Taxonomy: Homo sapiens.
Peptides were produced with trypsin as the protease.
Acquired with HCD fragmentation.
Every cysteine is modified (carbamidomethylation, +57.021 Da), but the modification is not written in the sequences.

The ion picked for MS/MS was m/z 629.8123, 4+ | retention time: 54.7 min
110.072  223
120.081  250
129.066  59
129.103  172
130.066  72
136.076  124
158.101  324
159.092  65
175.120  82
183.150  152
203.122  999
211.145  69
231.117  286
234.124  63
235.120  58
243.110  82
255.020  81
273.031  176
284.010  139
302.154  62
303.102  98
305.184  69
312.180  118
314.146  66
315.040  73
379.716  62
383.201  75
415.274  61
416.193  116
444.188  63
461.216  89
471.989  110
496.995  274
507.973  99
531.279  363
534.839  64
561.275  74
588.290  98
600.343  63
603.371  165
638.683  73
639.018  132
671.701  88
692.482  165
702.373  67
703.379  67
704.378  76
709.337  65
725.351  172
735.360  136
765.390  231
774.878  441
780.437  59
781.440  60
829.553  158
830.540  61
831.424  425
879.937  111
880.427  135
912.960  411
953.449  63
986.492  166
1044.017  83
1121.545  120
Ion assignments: 305.184 is y3 | 531.279 is y5 | 765.390 is y7 | 383.201 is y7^2+ | 953.449 is y9 | 1121.545 is y11 | 561.275 is y11^2+ | 725.351 is y14^2+ | 774.878 is y15^2+ | 831.424 is y16^2+ | 912.960 is y17^2+ | 986.492 is y18^2+ | 231.117 is b2 | 302.154 is b3 | 129.103 is y1-18 | 203.122 is a2 | 129.066 is internal-AG | 235.120 is internal-PH | 243.110 is internal-GAN | 314.146 is internal-AGAN | 461.216 is internal-PHPE | 110.072 is immonium H | 120.081 is immonium F | 136.076 is immonium Y
Peptide: MVAGANFYIVGRDPAGMPHPETGK with an M+1 precursor
Conf.: 80%
Not ruled out: MVAGAN(deam)FYIVGRDPAGMPHPETGK [10%]
The extra dalton could be deamidation or an isotope peak.
Source protein: Bifunctional 3'-phosphoadenosine 5'-phosphosulfate synthase 1 (PAPSS1, O43252)
Position in protein: 511-534